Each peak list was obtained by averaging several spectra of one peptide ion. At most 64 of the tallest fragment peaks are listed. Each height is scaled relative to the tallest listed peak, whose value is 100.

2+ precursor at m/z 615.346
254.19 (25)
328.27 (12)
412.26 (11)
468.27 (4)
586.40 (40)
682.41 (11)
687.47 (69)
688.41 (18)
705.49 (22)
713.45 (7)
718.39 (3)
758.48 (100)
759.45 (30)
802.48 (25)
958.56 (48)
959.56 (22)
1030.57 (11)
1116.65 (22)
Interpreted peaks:
254.19 → b3-H2O or y2-H2O
586.40 → y6
687.47 → y7
688.41 → y7 isotope
758.48 → y8
759.45 → y8 isotope
958.56 → y10
959.56 → y10 isotope
1116.65 → y12
Candidate sequences:
* LSASLATGGLSPR (confidence 90%)
Bond coverage: 5 of 12 | Source protein: Deoxyribodipyrimidine photo-lyase (phrB, P00914) | Protein's organism: Escherichia coli | Stretches of unproven order: S2-A3, S4-L5, G8-R13

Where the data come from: The biological material was derived from Escherichia coli. Which fragmentation method? HCD. Fragments were measured at unit resolution, so match them within 0.5 m/z.